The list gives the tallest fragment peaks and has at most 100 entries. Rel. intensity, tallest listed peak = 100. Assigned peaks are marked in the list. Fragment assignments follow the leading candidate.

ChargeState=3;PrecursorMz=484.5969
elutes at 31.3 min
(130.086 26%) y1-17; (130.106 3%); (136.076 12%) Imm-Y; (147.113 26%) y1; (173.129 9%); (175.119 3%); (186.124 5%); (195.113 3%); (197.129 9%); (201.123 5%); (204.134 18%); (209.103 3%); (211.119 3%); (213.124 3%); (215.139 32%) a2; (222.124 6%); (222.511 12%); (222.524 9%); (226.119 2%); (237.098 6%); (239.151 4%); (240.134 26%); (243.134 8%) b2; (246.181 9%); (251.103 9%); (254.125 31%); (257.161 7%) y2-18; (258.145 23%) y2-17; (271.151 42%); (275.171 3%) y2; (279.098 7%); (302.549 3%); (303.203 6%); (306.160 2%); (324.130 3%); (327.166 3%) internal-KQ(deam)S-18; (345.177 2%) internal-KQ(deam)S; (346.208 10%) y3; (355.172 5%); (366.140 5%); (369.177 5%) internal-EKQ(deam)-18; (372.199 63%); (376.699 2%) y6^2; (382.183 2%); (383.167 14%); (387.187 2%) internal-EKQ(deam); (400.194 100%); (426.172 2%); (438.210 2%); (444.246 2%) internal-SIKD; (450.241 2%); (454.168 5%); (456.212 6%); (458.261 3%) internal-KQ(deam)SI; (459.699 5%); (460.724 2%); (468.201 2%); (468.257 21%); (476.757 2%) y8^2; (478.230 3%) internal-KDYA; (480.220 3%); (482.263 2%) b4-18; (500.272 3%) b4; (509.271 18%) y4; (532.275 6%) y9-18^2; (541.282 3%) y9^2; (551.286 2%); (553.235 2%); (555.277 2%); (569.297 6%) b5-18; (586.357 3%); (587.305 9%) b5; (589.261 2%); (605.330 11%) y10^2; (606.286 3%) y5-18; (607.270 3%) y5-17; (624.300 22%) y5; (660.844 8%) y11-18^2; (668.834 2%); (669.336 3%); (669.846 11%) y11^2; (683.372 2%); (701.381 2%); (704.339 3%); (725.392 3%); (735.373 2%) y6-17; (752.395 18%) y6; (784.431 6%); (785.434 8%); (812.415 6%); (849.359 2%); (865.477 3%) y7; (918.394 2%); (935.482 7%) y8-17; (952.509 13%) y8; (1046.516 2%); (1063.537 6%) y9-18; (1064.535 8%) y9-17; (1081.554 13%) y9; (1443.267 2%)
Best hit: LEKQ(deam)SIKDYAQK - secure
PTMs: deamidation on Q4 | Precursor error: +1.5 ppm | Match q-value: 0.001 | Protein: Lipoxygenase (KK1_021865, A0A151TMH0) | Position in protein: 122-133 | Taxon: Cajanus cajan

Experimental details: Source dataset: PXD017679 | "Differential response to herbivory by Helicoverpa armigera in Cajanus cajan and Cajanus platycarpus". In terms of species, the sample is from Cajanus cajan. Sample details: material: leaf. Enzyme used for proteolysis: trypsin. What were the spectra measured on? Q Exactive HF.